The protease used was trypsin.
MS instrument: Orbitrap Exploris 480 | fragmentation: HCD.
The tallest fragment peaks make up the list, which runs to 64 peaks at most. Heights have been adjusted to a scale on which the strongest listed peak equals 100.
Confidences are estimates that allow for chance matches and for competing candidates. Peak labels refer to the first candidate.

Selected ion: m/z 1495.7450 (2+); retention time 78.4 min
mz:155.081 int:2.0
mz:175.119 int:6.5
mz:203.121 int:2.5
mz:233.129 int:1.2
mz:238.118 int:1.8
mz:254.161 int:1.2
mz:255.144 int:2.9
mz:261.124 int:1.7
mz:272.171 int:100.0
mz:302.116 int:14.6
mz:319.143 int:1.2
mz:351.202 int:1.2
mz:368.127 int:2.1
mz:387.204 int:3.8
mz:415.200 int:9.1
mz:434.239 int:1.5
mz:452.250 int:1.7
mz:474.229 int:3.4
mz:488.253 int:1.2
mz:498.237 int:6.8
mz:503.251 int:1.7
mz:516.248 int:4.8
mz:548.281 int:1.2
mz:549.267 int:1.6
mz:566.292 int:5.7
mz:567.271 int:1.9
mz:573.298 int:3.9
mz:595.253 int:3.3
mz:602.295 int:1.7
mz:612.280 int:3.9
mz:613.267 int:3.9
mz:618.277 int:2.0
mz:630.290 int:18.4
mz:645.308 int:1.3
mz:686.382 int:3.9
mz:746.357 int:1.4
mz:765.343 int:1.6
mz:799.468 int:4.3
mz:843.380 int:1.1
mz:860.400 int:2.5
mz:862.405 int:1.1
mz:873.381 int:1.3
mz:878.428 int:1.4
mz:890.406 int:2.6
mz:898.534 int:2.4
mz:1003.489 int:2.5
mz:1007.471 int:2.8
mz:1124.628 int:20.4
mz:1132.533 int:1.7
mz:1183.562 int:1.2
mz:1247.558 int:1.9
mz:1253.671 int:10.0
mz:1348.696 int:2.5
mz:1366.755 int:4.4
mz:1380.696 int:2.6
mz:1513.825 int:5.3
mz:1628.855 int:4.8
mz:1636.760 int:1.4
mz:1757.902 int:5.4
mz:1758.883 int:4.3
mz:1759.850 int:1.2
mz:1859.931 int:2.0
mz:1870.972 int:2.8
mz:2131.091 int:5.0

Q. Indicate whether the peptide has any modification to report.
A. Yes. To report: oxidation on M5.

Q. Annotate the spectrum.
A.
| m/z | ion |
|---|---|
| 175.119 | y1 +R |
| 272.171 | y2 +P |
| 474.229 | y4 +SD |
| 573.298 | y5 +V |
| 686.382 | y6 +L |
| 799.468 | y7 +L |
| 898.534 | y8 +V |
| 1124.628 | y10 +PE |
| 1253.671 | y11 +E |
| 1366.755 | y12 +I |
| 1513.825 | y13 +F |
| 1628.855 | y14 +D |
| 1757.902 | y15 +E |
| 1870.972 | y16 +L |
| 2131.091 | y18 +PY |
| 1380.696 | y24(2+) |
| 645.308 | b6 |
| 746.357 | b7 +T |
| 860.400 | b8 +N |
| 254.161 | y2-H2O |
| 255.144 | y2-NH3 |
| 1348.696 | y24-CH4SO(2+) |
| 843.380 | b8-NH3 |
| 203.121 | a2 |
| 155.081 | int PG |
| 261.124 | int M(ox)L |
| 302.116 | int PGM(ox) |
| 415.200 | int PGM(ox)L |
| 488.253 | int NPYL |
| 503.251 | int PYLE |
| 516.248 | int PGM(ox)LT |
| 618.277 | int PYLED |
| 630.290 | int PGM(ox)LTN |
| 765.343 | int PYLEDF |

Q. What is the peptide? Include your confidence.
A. MVPGM(ox)LTNPYLEDFIEPEVLLVSDPR 85% or M(ox)VPGMLTNPYLEDFIEPEVLLVSDPR 10%